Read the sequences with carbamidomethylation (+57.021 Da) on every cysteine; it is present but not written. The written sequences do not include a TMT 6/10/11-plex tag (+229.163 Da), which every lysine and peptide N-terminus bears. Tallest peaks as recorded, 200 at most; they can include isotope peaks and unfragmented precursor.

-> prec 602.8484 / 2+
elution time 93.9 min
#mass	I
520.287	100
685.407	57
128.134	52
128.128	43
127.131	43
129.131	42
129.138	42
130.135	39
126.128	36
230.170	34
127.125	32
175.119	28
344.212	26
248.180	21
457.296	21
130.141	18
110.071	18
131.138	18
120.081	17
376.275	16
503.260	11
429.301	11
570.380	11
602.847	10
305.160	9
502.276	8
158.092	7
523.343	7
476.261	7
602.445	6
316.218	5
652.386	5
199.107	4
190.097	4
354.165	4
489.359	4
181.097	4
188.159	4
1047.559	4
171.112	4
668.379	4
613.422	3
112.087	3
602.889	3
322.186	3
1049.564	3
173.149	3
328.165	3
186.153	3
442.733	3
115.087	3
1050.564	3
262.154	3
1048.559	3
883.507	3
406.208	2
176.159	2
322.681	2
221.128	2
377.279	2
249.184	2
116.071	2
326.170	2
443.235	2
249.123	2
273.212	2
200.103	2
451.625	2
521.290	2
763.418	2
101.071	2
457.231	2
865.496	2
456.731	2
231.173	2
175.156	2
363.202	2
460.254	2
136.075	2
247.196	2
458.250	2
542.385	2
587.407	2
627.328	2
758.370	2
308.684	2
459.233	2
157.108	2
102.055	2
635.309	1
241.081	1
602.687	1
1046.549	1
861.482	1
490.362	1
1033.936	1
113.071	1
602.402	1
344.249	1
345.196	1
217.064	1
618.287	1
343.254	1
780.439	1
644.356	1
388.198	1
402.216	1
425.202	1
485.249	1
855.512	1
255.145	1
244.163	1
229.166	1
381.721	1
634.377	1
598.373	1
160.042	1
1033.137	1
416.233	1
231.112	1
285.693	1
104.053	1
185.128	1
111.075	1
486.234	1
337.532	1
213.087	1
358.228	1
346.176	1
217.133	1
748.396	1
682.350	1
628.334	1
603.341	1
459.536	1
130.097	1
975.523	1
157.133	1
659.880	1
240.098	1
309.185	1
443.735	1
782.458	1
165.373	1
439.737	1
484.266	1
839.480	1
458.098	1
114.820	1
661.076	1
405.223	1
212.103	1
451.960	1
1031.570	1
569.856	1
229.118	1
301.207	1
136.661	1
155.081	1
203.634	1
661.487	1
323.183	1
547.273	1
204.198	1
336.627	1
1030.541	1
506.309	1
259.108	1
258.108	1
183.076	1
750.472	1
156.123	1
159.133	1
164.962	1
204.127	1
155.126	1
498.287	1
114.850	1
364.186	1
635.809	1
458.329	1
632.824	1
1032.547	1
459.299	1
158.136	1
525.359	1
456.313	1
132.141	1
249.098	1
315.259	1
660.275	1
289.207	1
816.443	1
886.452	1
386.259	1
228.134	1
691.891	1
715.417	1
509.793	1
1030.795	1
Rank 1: NIIDPTFR
Certainty: firm, 99%
Molecular formula: C52[13C]4H90N13[15N]O15
Calculated monoisotopic mass: 1203.6815 Da
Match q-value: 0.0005
Species: Mus musculus
Precursor neutral mass: 1203.682 Da
Residues whose order the peaks leave open: none
Fragment ions: 175.119 = y1; 322.186 = y2; 520.287 = y4; 635.309 = y5; 748.396 = y6; 861.482 = y7; 344.212 = b1; 457.296 = b2; 570.380 = b3; 685.407 = b4; 782.458 = b5; 883.507 = b6; 157.108 = y1-H2O; 158.092 = y1-NH3; 305.160 = y2-NH3; 405.223 = y3-H2O; 406.208 = y3-NH3; 502.276 = y4-H2O; 503.260 = y4-NH3; 618.287 = y5-NH3; 668.379 = b4-NH3; 865.496 = b6-H2O; 316.218 = a1; 429.301 = a2; 542.385 = a3; 855.512 = a6; 602.847 = precursor(2+); 171.112 = internal PT-CO; 181.097 = internal PT-H2O; 199.107 = internal PT; 213.087 = internal DP; 221.128 = internal TF-CO; 229.118 = internal ID; 231.112 = internal TF-H2O; 249.123 = internal TF; 326.170 = internal IDP; 328.165 = internal PTF-H2O; 346.176 = internal PTF; 112.087 = imm. R-NH3; 120.081 = imm. F; 230.170 = cleaved tag; 126.128 = reporter; 127.125 = reporter; 127.131 = reporter; 128.128 = reporter; 128.134 = reporter; 129.131 = reporter; 129.138 = reporter; 130.135 = reporter; 130.141 = reporter; 131.138 = reporter; 132.141 = reporter isotope; 231.173 = cleaved tag isotope; 521.290 = y4 isotope

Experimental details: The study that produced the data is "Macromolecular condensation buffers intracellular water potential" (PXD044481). The sample is from Mus musculus. Sample conditions: material: primary lung fibroblasts; tmt channels: control, hypoosmotic, hyperosmotic, low temperature, high temperature (duplicates) mixed in one run. For digestion, trypsin was used. Instrument: Q Exactive; fragmentation: HCD.